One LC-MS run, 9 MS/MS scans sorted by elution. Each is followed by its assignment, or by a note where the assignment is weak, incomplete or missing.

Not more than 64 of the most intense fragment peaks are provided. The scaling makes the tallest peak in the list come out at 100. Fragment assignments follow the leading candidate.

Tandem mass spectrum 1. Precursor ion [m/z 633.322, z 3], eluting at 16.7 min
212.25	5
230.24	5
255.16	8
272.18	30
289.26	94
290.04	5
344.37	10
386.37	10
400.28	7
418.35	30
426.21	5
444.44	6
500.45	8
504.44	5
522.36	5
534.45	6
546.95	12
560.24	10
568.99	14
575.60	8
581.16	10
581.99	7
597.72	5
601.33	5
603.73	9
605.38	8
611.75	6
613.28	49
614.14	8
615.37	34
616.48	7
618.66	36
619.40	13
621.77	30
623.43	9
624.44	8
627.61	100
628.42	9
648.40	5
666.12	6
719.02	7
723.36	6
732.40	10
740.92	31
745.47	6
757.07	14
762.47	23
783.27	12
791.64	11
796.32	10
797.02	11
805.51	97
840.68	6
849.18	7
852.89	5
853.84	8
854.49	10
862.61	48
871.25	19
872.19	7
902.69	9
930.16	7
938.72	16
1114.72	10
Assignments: no assignments
Interpretation: no reliable match

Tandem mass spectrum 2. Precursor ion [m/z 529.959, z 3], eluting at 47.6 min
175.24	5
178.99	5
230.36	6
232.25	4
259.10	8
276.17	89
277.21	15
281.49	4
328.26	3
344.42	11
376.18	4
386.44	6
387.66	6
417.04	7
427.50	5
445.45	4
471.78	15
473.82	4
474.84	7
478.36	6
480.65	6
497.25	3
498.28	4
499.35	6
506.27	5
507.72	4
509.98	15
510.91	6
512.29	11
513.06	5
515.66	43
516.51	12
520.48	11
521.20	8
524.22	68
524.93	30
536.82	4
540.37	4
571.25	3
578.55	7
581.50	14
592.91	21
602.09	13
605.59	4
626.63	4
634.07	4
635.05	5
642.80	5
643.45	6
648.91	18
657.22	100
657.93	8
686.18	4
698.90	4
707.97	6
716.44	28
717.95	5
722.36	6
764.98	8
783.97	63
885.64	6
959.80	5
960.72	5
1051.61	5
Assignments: 175.24 (y1 +R) | 276.17 (y2 +T) | 602.09 (y10^2+) | 386.44 (b1 +(+229.16)-R) | 499.35 (b2 +I) | 643.45 (b4 +SG) | 581.50 (b8^2+) | 657.22 (b9^2+ +E(+21.98)) | 259.10 (y2-17) | 592.91 (y10-18^2+) | 524.22 (precursor-18^3+)
Interpretation: (+229.16)-RISGLIYEETR, carrying a sodium ion in place of a proton (+21.982 Da) at an undetermined site (prob. 0.90)

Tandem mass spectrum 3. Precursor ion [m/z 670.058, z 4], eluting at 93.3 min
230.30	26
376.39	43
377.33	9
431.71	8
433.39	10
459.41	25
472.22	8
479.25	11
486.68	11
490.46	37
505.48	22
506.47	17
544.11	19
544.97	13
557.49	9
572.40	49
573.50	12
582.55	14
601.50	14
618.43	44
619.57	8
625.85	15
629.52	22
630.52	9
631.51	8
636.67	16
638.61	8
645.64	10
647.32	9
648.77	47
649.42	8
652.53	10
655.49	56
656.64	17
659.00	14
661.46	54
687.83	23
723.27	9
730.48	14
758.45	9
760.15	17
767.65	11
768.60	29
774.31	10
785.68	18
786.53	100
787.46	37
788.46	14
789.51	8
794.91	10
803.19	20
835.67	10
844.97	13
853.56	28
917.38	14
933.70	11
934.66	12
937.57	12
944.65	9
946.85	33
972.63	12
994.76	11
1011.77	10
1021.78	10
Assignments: 376.39 (y1 +K(+229.16)) | 490.46 (y2 +N) | 618.43 (y3 +Q) | 636.67 (y9^2+) | 803.19 (y12^2+ +SDM) | 853.56 (y13^2+ +T) | 459.41 (b2 +(+229.16)-DN) | 572.40 (b3 +L) | 786.53 (b5 +TL) | 972.63 (b6 +W) | 638.61 (b9^2+ +TSD) | 601.50 (y3-17) | 655.49 (b4-18) | 944.65 (a6) | 946.85 (y14^2+ or b15^2+) | 377.33 (y1 M+1) | 573.50 (b3 M+1) | 619.57 (y3 M+1) | 656.64 (b4-18 M+1) | 787.46 (b5 M+1)
Interpretation: (+229.16)-DNLTLWTSDMQGDGEEQNK(+229.16) plus a calcium ion in place of two protons (+37.947 Da), site not determined (prob. 0.90)

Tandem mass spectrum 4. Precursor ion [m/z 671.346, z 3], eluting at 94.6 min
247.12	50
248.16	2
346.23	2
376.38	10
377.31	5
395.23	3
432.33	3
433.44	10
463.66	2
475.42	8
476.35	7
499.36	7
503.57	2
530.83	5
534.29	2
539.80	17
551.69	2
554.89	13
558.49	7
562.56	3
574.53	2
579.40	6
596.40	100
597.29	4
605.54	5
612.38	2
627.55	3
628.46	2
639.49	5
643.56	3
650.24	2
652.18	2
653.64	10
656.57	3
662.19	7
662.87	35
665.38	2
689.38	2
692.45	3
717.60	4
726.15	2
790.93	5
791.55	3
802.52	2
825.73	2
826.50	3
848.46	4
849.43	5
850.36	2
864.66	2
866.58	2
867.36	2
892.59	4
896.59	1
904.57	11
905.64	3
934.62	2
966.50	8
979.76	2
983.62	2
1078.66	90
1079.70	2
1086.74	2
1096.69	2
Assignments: 475.42 (y4) | 717.60 (y13^2+) | 579.40 (b3 +(+229.16)-GYE) | 692.45 (b4 +L) | 432.33 (b2-18) | 653.64 (b10-18^2+)
Interpretation: (+229.16)-GYELPDGQVITIGNER with a sodium ion in place of a proton (+21.982 Da); the site is not settled (prob. 0.40)

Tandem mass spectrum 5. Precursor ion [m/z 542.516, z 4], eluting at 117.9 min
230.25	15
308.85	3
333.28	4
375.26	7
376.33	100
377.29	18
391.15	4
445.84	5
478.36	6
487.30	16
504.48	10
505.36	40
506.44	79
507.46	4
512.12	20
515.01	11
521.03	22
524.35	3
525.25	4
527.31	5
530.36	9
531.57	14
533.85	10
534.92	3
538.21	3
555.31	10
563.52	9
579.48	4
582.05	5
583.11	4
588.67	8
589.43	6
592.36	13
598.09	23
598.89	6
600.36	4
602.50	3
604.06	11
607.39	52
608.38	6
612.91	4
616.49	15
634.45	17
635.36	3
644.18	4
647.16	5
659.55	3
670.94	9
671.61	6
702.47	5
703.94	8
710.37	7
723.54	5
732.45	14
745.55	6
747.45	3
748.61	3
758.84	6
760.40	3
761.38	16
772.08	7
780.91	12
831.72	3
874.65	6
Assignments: no assignments
Interpretation: not identified

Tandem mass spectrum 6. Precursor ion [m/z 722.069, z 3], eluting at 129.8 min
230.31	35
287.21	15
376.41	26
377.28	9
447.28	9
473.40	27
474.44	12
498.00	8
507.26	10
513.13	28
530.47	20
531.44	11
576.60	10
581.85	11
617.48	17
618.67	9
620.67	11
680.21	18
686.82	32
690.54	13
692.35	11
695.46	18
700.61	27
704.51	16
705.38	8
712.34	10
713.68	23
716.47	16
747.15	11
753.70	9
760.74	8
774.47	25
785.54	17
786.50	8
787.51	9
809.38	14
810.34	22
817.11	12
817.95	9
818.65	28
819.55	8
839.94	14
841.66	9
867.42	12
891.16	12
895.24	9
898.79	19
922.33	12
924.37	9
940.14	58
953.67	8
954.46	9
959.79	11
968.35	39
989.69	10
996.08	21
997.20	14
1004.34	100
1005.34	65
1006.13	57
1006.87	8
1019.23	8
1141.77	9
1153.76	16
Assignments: no assignments
Interpretation: no reliable match

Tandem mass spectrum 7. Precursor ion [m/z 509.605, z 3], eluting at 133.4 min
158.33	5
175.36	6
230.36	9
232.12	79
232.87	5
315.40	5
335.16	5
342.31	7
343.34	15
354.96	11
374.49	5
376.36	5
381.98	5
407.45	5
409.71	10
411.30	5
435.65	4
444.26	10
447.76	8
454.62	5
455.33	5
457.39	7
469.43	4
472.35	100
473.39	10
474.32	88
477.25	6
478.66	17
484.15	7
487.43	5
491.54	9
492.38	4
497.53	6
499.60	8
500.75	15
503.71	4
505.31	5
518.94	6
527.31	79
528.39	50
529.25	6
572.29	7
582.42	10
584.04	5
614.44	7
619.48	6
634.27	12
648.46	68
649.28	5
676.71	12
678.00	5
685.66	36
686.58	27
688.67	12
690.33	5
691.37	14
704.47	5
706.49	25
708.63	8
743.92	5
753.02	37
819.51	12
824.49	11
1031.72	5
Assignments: 232.12 (y2 +GR) | 474.32 (y4 +LE) | 354.96 (y6^2+ +PD(+21.98)) | 411.30 (y7^2+ +L) | 343.34 (b1 +(+229.16)-I) | 472.35 (b2 +E) | 619.48 (b3 +F) | 706.49 (b4 +S) | 819.51 (b5 +L) | 527.31 (b7^2+ +PD(+21.98)) | 648.46 (b9^2+ +LE) | 676.71 (b10^2+ +G) | 690.33 (y6-18) | 691.37 (y6-17) | 315.40 (a1) | 444.26 (a2) | 473.39 (b2 M+1)
Interpretation: (+229.16)-IEFSLPDLEGR with a sodium ion in place of a proton (+21.982 Da); the site is not settled (prob. 0.90)

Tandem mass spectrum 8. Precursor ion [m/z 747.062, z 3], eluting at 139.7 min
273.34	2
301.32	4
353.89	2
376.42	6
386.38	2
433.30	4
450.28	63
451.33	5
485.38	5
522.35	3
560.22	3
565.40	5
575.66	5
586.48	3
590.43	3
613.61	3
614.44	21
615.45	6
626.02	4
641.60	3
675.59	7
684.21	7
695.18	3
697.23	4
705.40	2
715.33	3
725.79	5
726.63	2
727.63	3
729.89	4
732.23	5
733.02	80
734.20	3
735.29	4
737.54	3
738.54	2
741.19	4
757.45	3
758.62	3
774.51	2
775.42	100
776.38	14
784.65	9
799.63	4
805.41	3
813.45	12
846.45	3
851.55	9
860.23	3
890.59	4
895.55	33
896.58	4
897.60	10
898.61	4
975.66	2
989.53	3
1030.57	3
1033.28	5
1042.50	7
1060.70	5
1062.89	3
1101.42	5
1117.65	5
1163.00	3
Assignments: no assignments
Interpretation: no peptide assigned

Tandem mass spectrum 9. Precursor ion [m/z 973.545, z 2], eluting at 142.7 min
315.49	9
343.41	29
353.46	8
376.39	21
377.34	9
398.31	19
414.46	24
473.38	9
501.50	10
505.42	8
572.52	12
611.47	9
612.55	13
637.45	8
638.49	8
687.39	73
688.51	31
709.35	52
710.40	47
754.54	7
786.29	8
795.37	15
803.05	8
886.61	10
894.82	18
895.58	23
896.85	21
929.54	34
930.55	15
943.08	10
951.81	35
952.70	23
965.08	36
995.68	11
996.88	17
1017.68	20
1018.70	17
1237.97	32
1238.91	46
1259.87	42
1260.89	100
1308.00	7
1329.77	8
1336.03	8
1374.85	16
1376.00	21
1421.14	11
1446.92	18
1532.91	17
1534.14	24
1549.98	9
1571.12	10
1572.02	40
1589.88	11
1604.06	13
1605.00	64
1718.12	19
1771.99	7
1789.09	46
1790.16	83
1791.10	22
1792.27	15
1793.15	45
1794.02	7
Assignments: no assignments
Interpretation: not identified

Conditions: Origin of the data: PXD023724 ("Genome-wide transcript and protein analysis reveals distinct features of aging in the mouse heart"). Derived from Mus musculus. The digesting enzyme was trypsin. Instrument used: Orbitrap Fusion. Fragmentation used: CID. Fragment m/z values are accurate only to about 0.5.